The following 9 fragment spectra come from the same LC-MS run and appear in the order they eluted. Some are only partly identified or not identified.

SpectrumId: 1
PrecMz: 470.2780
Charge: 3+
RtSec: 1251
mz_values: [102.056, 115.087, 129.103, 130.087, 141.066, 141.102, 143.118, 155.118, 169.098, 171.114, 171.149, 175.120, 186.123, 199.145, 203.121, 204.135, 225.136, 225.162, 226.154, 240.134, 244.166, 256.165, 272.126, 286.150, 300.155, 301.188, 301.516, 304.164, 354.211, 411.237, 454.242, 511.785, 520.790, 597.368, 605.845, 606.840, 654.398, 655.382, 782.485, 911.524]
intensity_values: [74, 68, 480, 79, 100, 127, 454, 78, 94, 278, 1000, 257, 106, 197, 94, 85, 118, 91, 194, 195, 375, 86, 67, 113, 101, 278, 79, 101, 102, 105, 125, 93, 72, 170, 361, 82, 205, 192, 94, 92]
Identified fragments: E immonium = 102.056, y1-H2O = 129.103, y1-NH3 = 130.087, a2 = 171.149, b2 = 199.145, y2-H2O = 226.154, y2 = 244.166, b3 = 256.165, int GLE = 300.155, y3-H2O = 354.211, y8-H2O++ = 511.785, y8++ = 520.790, y5 = 597.368, y10++ = 605.845, y11++ = 655.382, y6 = 782.485, y7 = 911.524
Sequence: VVGLEEK[+57.0215]PKQPK
Confidence: 40%
Other possibilities: VVGLEEKPK[+57.0215]QPK (confidence 35%)

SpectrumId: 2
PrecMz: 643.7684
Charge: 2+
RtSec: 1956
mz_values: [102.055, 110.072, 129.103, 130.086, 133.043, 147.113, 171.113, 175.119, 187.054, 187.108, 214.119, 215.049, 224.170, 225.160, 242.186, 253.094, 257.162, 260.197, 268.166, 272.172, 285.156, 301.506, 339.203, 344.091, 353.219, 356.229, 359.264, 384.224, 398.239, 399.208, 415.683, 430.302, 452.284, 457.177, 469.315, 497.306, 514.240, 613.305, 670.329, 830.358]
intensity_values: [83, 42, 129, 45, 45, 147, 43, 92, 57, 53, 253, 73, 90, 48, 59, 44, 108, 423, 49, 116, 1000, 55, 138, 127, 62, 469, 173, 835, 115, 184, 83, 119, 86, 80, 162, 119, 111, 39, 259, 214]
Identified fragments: E immonium = 102.055, H immonium = 110.072, C(cam) immonium = 133.043, y1 = 175.119, a2 = 187.054, b2 = 215.049, b3 = 344.091, y3 = 399.208, y7++ = 415.683, b4 = 457.177, y4 = 514.240, y5 = 613.305, y6 = 670.329, y7 = 830.358
Sequence: C[+39.9949]AELC[+57.0215]GVDHSR
Confidence: 75%

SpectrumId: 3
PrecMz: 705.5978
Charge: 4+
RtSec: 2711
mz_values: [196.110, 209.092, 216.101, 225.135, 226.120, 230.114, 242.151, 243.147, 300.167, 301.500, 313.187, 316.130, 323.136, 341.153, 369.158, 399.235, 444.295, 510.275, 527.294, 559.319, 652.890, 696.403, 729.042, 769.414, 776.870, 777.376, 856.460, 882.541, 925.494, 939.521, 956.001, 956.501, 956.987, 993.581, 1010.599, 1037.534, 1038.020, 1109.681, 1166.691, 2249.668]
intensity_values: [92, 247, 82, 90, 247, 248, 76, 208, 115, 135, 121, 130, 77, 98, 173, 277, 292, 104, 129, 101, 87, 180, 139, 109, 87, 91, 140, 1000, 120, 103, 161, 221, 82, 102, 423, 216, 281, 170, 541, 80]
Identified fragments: b3-H2O = 369.158, y16++ = 956.001, y16++ isotope = 956.501, y17++ = 1037.534
Sequence: EAWETQYAEAQQRFEQHQAQVIK selected as M+1
Confidence: 55%

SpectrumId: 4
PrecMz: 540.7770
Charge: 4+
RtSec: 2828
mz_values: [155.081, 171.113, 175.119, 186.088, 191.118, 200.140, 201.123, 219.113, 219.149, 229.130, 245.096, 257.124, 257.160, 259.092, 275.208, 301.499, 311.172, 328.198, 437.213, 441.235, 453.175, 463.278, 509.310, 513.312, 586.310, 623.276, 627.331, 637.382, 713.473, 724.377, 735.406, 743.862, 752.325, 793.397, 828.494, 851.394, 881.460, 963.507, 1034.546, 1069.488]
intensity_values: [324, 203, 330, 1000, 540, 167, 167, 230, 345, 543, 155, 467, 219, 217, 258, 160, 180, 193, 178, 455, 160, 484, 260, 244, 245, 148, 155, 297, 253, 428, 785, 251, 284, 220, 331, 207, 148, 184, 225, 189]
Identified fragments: b3 = 186.088, a4 = 229.130, b4 = 257.124, y2 = 275.208, int HALD = 437.213, int DAEH = 453.175, y4 = 509.310, y10++ = 586.310, y6 = 735.406, y13++ = 743.862, y14++ = 793.397, y8 = 963.507, y9 = 1034.546
Sequence: AGGAVAFVDAEHALDPEYAKK selected as M+1
Confidence: 99%
Formula: C97H147N25O31

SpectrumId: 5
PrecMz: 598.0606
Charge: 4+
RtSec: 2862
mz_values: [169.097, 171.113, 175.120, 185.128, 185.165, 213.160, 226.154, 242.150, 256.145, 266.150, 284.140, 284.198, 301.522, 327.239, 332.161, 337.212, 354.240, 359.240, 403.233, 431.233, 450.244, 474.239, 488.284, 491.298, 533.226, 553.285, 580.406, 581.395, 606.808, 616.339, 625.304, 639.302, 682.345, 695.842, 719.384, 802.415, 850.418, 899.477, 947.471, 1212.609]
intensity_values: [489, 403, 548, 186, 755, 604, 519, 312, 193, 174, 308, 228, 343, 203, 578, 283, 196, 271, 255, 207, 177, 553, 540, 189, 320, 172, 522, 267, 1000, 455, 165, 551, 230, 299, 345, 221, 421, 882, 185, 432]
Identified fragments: y1 = 175.120, a2 = 185.165, b2 = 213.160, y3 = 359.240, y7++ = 450.244, y4 = 488.284, y5 = 616.339, b11++ = 639.302, b12++ = 695.842, y6 = 802.415, y7 = 899.477
Sequence: IVVTEM[+15.9949]EHHANLVPWQELAR selected as M+1
Confidence: 90%
Formula: C106H166N30O31S

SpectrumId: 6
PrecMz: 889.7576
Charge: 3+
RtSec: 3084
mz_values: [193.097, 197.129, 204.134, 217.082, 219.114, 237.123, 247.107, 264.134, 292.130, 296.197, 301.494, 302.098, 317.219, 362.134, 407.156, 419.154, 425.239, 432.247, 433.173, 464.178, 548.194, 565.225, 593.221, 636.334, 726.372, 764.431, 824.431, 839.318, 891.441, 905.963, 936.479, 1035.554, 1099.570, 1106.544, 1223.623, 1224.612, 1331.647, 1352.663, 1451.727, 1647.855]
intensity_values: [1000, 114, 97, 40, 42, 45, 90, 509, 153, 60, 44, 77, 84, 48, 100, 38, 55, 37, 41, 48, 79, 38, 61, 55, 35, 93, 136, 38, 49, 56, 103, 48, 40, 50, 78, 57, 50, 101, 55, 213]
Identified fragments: a1 = 193.097, int PV = 197.129, y2 = 204.134, int ES = 217.082, a2 = 264.134, b2 = 292.130, int PVV = 296.197, int DGE = 302.098, y3 = 317.219, b3 = 407.156, int PVVE = 425.239, y4 = 432.247, b4 = 464.178, a5 = 565.225, b5 = 593.221, y6 = 636.334, y14++ = 726.372, y7 = 764.431, y16++ = 824.431, b7-H2O = 839.318, y17++ = 905.963, y9 = 936.479, y10 = 1035.554, y12 = 1223.623, y13 = 1352.663, y14 = 1451.727, y16 = 1647.855
Sequence: [+57.0215]-YADGEYTYPVVESTVGDKGFDIGK
Confidence: 70%

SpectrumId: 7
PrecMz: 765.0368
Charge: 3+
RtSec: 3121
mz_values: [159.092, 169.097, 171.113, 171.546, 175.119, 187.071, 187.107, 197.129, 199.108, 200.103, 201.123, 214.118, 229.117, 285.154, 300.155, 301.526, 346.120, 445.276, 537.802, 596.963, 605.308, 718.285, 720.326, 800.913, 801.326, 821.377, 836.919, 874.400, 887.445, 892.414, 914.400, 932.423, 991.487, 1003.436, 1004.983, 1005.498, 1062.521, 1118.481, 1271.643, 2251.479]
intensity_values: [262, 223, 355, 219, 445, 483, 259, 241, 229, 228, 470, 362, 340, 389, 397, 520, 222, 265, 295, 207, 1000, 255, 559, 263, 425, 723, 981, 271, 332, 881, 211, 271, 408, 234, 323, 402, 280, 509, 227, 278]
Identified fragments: int IAD = 300.155, int C[+57.0215]GQ = 346.120, y4 = 445.276, y5 = 605.308, b7 = 718.285, y6 = 720.326, b8-H2O = 801.326, y7 = 821.377, y8-H2O = 874.400, y8 = 892.414, b9-H2O = 914.400, b9 = 932.423, y9 = 991.487, y10 = 1062.521, b11 = 1118.481
Sequence: SGETEDVTIADLAVATN[+0.9840]C[+57.0215]GQIK
Confidence: 90%
Formula: C94H157N25O39S

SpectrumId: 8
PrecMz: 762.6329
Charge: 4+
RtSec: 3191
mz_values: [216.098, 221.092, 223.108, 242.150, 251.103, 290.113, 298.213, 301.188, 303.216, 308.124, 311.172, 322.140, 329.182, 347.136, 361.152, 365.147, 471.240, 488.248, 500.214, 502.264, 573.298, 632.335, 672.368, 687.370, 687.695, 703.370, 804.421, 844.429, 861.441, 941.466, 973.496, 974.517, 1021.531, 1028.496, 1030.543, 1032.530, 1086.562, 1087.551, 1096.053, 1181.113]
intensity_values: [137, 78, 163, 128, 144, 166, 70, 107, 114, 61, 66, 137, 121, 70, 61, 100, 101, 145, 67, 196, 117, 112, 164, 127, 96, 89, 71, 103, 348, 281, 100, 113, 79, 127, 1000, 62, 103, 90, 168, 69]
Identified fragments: int SAG = 216.098, int YG = 221.092, int SY-CO = 223.108, int AGL = 242.150, int SY = 251.103, b3-H2O = 290.113, y2 = 303.216, b3 = 308.124, int YSA = 322.140, int SAGL = 329.182, b4-H2O = 347.136, b4 = 365.147, y5 = 632.335, y19+++ = 687.370, y6 = 703.370, y7 = 804.421, y8-NH3 = 844.429, y8 = 861.441, y18-NH3++ = 973.496, y9 = 974.517, y19-H2O++ = 1021.531, b20-NH3++ = 1028.496, y19++ = 1030.543, y20-NH3++ = 1087.551, y20++ = 1096.053, y22++ = 1181.113
Sequence: GSYGYSAGLMPTSFRPGETLIGTAAEEKR selected as M+1
Confidence: 90%
Formula: C133H208N36O44S

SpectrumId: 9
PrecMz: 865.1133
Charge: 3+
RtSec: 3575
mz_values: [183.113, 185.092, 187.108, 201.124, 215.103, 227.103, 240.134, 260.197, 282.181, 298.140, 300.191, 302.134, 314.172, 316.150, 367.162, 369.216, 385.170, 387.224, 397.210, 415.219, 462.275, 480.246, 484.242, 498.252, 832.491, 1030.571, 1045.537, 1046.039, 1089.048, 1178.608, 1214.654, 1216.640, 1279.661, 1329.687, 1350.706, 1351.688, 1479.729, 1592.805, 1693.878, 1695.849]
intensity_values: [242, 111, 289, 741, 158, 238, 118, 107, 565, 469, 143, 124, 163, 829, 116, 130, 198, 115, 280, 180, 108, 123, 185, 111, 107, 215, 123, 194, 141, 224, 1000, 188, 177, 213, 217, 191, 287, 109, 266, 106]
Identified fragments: b2-H2O = 183.113, int SP = 185.092, int VS = 187.108, b2 = 201.124, int VD = 215.103, int PE = 227.103, y2 = 260.197, b3-H2O = 298.140, int DVS = 302.134, int VDV = 314.172, b3 = 316.150, int SPEA = 385.170, a4 = 387.224, b4-H2O = 397.210, b4 = 415.219, y4 = 462.275, b5-H2O = 484.242, int PEAVT = 498.252, y7 = 832.491, y20++ = 1045.537, y20++ isotope = 1046.039, y21++ = 1089.048, y11 = 1178.608, y12 = 1279.661, y13 = 1350.706, y14 = 1479.729, y15 = 1592.805, y16 = 1693.878
Sequence: TVDVSPEAVTIEATGSSDKLEAMLK selected as M+2
Confidence: 99%
Formula: C110H187N27O42S

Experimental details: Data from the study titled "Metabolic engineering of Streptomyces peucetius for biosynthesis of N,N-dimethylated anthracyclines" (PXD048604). The sample was prepared from Streptomyces peucetius subsp. caesius. Peptides were generated by digestion with trypsin. Note that the data were acquired on Q Exactive HF with HCD fragmentation.